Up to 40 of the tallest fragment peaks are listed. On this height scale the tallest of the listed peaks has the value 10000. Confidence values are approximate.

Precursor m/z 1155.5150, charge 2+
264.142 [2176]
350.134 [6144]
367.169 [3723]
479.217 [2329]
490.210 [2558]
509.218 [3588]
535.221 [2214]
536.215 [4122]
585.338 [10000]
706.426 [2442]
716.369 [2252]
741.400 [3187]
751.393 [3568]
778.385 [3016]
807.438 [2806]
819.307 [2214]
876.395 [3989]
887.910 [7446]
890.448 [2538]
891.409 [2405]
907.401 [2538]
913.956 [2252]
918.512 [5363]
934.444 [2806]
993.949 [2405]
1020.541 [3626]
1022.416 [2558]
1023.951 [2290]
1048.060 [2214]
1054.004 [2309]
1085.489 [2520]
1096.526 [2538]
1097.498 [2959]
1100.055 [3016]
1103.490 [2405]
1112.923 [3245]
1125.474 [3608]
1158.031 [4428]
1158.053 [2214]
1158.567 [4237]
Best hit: YEGWPELLEMEGC(+57.02)MPPKPF (prob. 0.90)
Mods: carbamidomethylation on C13 | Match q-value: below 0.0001 | Taxon: Homo sapiens | Observed mass: 2309.015 Da
Matched peaks:
350.13,b3
536.22,b4
585.34,y5
716.37,y6
876.40,y7
887.91,y15++

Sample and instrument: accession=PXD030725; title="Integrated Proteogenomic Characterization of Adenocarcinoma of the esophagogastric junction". Organism of origin: Homo sapiens. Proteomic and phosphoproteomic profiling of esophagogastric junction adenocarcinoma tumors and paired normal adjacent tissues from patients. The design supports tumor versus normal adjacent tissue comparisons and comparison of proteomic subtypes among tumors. Sample details: material: esophagogastric junction tissue. Proteins were subjected to digestion with trypsin. Recorded on autoflex.